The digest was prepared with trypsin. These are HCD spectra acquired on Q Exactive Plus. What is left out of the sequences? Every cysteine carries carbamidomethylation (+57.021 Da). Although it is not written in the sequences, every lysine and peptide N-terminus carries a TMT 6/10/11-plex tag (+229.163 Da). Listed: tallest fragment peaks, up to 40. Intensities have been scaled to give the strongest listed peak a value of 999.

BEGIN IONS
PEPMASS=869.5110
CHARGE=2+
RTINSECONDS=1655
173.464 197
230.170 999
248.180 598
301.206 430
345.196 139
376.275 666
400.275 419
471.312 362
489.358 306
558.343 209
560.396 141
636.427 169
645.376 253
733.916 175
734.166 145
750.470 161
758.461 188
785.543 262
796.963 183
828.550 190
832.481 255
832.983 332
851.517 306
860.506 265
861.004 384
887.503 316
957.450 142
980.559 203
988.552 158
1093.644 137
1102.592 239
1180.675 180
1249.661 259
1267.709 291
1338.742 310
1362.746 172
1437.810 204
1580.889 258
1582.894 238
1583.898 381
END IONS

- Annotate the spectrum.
  230.17,cleaved tag
301.21,b1
376.28,y1
400.28,b2
471.31,b3
489.36,y2
558.34,b4
636.43,y3
645.38,b5
750.47,y4
758.46,b6
851.52,y5
860.51,precursor-H2O²⁺
861.00,precursor-NH3²⁺
887.50,b7
980.56,y6
988.55,b8
1093.64,y7
1102.59,b9
1180.68,y8
1249.66,b10
1267.71,y9
1338.74,y10
1362.75,b11
1437.81,y11

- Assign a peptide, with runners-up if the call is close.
  AVASSLETNFLK (99%)

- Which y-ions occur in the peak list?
  y1, y2, y3, y4, y5, y6, y7, y8, y9, y10 and y11.

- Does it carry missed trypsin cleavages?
  No site was missed.

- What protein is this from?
  26S protease subunit RPT4 (26S protease subunit SUG2)-like protein (CTHT_0003750, G0RZQ0, Chaetomium thermophilum), residues 188 to 199.

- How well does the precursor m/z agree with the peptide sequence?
  Calculated m/z: 869.5112; error: -0.2 ppm.